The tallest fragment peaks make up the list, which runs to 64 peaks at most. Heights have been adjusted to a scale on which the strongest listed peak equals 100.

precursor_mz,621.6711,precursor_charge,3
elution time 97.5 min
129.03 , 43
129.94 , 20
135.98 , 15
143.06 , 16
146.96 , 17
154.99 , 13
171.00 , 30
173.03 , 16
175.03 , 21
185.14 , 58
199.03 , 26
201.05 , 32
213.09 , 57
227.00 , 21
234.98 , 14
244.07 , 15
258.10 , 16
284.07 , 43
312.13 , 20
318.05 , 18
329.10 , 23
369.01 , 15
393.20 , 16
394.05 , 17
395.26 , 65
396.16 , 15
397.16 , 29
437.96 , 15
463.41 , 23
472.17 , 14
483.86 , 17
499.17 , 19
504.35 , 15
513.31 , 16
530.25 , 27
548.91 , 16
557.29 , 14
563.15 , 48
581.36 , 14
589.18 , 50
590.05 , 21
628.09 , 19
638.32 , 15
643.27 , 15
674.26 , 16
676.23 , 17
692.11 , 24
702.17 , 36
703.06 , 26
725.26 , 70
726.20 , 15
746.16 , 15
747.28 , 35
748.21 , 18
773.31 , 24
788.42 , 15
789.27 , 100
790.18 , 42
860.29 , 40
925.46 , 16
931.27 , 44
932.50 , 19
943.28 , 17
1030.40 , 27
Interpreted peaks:
129.03 y1-H2O
146.96 y1
258.10 b2
393.20 y3
395.26 y7(2+)
472.17 b9-H2O(2+)
563.15 y5
581.36 y11(2+)
589.18 b5
590.05 b5 M+1
674.26 y6-H2O or a6
692.11 y6
702.17 b6
773.31 b7
789.27 y7
790.18 y7 M+1
Peptide candidates:
1) KEM[+15.9949]ALLATSLPEGIM[+15.9949]VK (99%)
PTMs: oxidation on M3 and oxidation on M15 | Calculated mass: 1861.9893 Da | Intensity explained: 33% | Bonds covered: 9 of 16 | From protein: (E3-independent) E2 ubiquitin-conjugating enzyme (UBE2O, Q9C0C9) | Organism: Homo sapiens

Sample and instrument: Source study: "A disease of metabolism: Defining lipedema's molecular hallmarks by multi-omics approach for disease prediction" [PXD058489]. Organism of origin: Homo sapiens. Sample details: run type: fraction series; material: subcutaneous adipose tissue; fraction: gel slice 1. The proteins had been digested by trypsin. MS used: Orbitrap Fusion Lumos. Fragment m/z values are accurate only to about 0.5.